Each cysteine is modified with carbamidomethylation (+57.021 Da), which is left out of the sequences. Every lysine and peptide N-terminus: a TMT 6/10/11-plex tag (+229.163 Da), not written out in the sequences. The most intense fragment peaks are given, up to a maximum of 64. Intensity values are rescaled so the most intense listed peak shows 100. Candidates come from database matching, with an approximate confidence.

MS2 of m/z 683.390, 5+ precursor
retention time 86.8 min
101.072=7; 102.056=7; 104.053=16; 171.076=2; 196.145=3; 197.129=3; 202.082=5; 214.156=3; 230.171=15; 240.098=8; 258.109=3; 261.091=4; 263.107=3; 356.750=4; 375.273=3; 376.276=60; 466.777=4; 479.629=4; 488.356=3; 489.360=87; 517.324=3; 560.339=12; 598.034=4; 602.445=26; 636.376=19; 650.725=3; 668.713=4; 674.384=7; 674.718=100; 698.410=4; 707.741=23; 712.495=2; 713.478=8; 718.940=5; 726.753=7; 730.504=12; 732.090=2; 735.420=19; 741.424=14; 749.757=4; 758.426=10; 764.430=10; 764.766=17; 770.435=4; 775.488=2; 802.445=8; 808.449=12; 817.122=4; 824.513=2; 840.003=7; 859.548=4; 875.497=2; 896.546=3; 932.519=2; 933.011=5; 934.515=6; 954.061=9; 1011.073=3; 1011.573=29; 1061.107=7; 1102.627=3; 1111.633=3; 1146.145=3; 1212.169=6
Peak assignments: 376.276 = y1, 489.360 = y2, 602.445 = y3, 730.504 = y4, 859.548 = y5, 466.777 = b4^2, 718.940 = b6^2, 479.629 = b6^3, 775.488 = b7^2, 517.324 = b7^3, 840.003 = b8^2, 560.339 = b8^3, 896.546 = b9^2, 598.034 = b9^3, 954.061 = b10^2, 636.376 = b10^3, 1011.573 = b11^2, 674.718 = b11^3, 1061.107 = b12^2, 707.741 = b12^3, 1111.633 = b13^2, 741.424 = b13^3, 770.435 = b14^3, 1212.169 = b15^2, 808.449 = b15^3, 712.495 = y4-18, 713.478 = y4-17, 1102.627 = b13-18^2, 1146.145 = b14-18^2, 202.082 = int. SN, 240.098 = int. EQ-18, 258.109 = int. EQ, 261.091 = int. ME, 101.072 = Q immonium, 102.056 = E immonium, 104.053 = M immonium, 230.171 = cleaved tag
Candidate sequences:
1. EKSEFKLELDDVTSNMEQIIK	0.99
Molecular formula: C140[13C]16H258N30[15N]4O47S; Share of listed intensity explained: 79%; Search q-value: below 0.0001; Neutral mass: 3411.914 Da; Stretches of unproven order: E1-E4, F5-K6

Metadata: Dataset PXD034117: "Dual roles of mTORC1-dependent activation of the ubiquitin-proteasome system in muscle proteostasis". The sample was obtained from Mus musculus. Conditions of this sample: material: skeletal muscle. Cleavage enzyme: trypsin. Source instrument: Q Exactive HF.